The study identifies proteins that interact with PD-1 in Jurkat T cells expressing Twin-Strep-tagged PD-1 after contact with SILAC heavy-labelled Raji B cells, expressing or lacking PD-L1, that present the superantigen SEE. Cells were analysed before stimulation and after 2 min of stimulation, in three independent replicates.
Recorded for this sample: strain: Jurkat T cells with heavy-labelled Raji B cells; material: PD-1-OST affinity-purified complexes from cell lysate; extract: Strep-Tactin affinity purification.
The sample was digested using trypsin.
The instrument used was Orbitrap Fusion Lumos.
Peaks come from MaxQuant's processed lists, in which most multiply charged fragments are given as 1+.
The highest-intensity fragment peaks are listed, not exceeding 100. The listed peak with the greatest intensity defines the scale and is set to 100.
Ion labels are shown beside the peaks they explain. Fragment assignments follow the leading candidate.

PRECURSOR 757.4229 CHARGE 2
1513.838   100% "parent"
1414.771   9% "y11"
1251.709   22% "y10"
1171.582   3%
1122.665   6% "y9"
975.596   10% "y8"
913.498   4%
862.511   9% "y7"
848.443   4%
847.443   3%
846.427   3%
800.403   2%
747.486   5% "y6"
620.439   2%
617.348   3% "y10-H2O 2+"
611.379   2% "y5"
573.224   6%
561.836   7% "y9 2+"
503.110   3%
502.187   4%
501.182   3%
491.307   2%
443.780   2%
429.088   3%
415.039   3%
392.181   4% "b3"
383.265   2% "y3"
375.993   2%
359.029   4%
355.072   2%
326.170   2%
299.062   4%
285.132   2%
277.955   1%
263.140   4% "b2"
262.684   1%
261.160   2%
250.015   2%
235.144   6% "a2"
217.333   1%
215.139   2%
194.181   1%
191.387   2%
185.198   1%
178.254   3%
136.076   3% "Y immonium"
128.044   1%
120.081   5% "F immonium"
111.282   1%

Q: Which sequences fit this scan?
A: VYEFLDK(+8)LDVVR(+10)
How sure: 99%

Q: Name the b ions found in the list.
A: b2 and b3.

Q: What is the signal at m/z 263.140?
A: mz=263.140; ion=b2; description=the first 2 residues (VY), charge 1+